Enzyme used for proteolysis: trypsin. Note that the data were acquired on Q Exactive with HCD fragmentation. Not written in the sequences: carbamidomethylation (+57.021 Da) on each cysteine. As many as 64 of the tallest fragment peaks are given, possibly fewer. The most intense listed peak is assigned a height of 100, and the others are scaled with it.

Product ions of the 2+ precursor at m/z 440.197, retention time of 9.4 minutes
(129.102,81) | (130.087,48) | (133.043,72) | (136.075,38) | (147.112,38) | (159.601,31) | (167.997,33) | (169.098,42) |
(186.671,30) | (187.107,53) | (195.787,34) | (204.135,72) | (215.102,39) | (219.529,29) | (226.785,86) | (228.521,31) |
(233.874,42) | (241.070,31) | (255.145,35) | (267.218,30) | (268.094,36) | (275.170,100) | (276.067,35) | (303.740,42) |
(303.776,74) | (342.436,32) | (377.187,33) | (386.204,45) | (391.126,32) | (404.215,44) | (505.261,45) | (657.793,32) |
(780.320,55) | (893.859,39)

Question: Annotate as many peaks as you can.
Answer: 129.102 -> y(1)-H2O | 130.087 -> y(1)-NH3 | 133.043 -> immonium C(cam) | 147.112 -> y(1) | 187.107 -> a(2) | 204.135 -> y(2) | 215.102 -> b(2) | 275.170 -> y(3) | 386.204 -> y(4)-H2O | 391.126 -> internal CTE | 404.215 -> y(4) | 505.261 -> y(5) | 780.320 -> y(7)

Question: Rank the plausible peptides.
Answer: VDCTEAGK
Confidence in the match: very high